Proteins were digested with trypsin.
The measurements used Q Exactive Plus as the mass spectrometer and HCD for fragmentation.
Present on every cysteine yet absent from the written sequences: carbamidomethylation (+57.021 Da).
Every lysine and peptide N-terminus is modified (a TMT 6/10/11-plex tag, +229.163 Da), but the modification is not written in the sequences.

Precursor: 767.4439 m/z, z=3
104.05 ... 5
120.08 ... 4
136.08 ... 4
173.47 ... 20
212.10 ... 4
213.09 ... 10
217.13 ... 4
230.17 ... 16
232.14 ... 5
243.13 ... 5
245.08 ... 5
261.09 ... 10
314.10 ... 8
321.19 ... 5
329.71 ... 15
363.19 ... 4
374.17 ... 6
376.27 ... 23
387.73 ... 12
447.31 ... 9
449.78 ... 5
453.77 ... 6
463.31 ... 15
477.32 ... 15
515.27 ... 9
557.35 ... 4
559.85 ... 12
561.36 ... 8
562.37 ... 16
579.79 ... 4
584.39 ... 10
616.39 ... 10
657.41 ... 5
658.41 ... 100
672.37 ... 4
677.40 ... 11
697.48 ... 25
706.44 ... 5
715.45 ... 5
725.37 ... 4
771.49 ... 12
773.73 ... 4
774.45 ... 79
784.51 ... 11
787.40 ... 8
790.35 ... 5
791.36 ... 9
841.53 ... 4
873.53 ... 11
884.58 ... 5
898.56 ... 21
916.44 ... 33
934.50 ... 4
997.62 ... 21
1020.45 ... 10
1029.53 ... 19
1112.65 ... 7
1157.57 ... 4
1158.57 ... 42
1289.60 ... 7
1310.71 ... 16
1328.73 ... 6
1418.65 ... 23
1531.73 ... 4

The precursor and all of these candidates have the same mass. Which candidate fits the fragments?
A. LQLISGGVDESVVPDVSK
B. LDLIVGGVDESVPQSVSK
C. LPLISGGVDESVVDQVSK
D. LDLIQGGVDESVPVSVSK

A - LQLISGGVDESVVPDVSK. The number of matched b and y ions is 15 for A, 3 for B, 3 for C and 3 for D.

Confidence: 99%
Peak assignments:
376.27,y1 +K
463.31,y2 +S
562.37,y3 +V
677.40,y4 +D
774.45,y5 +P
387.73,y5++
873.53,y6 +V
584.39,b3 +LQL
697.48,b4 +I
784.51,b5 +S
841.53,b6 +G
898.56,b7 +G
997.62,b8 +V
1112.65,b9 +D
1328.73,b11 +ES
1310.71,b11-H2O
230.17,tag ion